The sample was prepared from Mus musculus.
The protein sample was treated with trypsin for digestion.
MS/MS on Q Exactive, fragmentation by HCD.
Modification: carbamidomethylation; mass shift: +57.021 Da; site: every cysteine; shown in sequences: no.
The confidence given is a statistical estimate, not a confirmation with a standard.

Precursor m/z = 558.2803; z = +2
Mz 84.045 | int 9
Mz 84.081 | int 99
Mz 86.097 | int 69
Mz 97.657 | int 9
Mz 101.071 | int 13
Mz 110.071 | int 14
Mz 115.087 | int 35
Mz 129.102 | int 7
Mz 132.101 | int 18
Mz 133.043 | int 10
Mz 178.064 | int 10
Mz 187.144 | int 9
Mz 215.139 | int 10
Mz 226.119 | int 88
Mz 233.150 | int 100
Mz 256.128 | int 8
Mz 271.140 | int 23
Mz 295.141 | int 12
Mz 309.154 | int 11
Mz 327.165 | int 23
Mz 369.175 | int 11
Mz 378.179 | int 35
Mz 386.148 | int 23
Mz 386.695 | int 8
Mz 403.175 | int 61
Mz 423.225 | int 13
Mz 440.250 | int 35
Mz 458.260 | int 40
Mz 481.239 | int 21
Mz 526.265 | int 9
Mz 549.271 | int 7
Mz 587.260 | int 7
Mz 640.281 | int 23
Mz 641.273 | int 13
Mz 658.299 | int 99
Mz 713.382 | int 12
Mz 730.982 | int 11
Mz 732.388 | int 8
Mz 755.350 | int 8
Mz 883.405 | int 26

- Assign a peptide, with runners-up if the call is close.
  CK(+114.04)PSAPQTL
Match confidence: 99%

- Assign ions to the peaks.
  132.101 (y1); 233.150 (y2); 458.260 (y4); 713.382 (y7); 403.175 (b2); 587.260 (b4); 658.299 (b5); 755.350 (b6); 378.179 (b6++); 883.405 (b7); 215.139 (y2-H2O); 440.250 (y4-H2O); 386.148 (b2-NH3); 640.281 (b5-H2O); 641.273 (b5-NH3); 369.175 (b6-H2O++); 133.043 (a1); 549.271 (parent-H2O++); 226.119 (int(PQ)); 256.128 (int(PSA)); 309.154 (int(PQT-H2O)); 327.165 (int(PQT)); 481.239 (int(PSAPQ)); 84.045 (imm. Q-NH3); 86.097 (imm. L/I); 101.071 (imm. Q)

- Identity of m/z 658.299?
  mz=658.299; ion=b5; description=the first 5 residues (CKPSA), charge 1+

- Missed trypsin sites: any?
  Count: 0.

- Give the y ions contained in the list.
  y1, y2, y4 and y7.

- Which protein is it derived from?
  Protein THEMIS2 (Themis2, Q91YX0), residues 169 to 177.